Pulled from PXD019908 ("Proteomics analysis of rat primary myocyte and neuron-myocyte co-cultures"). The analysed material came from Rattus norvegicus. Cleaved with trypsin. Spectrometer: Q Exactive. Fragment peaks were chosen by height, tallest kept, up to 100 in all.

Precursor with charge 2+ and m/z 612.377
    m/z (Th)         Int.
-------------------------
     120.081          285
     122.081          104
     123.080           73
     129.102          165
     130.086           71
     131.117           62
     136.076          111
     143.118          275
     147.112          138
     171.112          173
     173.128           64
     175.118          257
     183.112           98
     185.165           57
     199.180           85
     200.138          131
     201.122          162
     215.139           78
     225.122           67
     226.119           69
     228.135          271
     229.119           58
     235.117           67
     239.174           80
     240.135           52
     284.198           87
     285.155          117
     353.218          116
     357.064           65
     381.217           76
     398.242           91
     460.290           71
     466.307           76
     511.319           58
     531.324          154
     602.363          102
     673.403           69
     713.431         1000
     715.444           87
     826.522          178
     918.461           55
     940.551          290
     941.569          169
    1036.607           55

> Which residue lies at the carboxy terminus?
Arginine, symbol R.

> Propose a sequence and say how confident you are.
GLLNLPQSLLR
How sure: 99%

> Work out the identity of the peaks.
y1 (175.118), y6 (713.431), y7 (826.522), y8 (940.551), b2 (171.112), b3 (284.198), b4 (398.242), b5 (511.319), y9-NH3 (1036.607), b4-NH3 (381.217), a2 (143.118), internal-SL-CO (173.128), internal-SL-H2O (183.112), internal-LN-CO (200.138), internal-SL (201.122), internal-PQ (226.119), internal-LN (228.135)

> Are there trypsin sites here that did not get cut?
Zero.

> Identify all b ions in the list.
b2, b3, b4 and b5.

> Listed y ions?
y1, y6, y7 and y8.